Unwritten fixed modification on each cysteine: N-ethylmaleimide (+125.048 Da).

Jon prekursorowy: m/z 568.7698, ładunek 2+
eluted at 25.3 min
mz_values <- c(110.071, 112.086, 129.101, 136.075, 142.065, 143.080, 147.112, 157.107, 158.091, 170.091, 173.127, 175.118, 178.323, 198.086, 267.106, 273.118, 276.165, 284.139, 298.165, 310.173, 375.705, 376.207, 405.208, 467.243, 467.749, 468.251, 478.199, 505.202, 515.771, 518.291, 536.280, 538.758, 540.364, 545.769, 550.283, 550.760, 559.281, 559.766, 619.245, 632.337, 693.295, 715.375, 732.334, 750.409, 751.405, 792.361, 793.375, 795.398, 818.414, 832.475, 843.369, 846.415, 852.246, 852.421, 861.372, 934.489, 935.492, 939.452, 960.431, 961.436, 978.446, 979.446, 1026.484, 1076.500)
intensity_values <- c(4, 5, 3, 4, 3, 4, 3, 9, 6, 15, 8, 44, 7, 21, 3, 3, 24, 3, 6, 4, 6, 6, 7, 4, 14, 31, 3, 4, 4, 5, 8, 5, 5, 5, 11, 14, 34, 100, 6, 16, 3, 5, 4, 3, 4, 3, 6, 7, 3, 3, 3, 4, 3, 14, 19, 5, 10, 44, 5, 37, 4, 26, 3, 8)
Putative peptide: QS[Dehydrated]SGYNIETR (75%)
Labelled peaks:
* 112.09 = imm R-NH3
* 136.08 = imm Y
* 157.11 = y1-H2O
* 158.09 = y1-NH3
* 170.09 = a2
* 175.12 = y1
* 198.09 = b2
* 267.11 = b3-H2O
* 276.17 = y2
* 405.21 = y3
* 505.20 = b5
* 518.29 = y4
* 559.77 = precursor-H2O(2+)
* 619.25 = b6
* 632.34 = y5
* 732.33 = b7
* 795.40 = y6
* 843.37 = b8-H2O
* 852.42 = y7
* 861.37 = b8
* 939.45 = y8

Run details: The study covers Yarrowia lipolytica and Rhodotorula toruloides. The sample: strain: IFO0880; material: cells; method: label-free data-dependent acquisition, Orbitrap Fusion Lumos. The proteins were cleaved with trypsin. MS/MS fragmentation: HCD.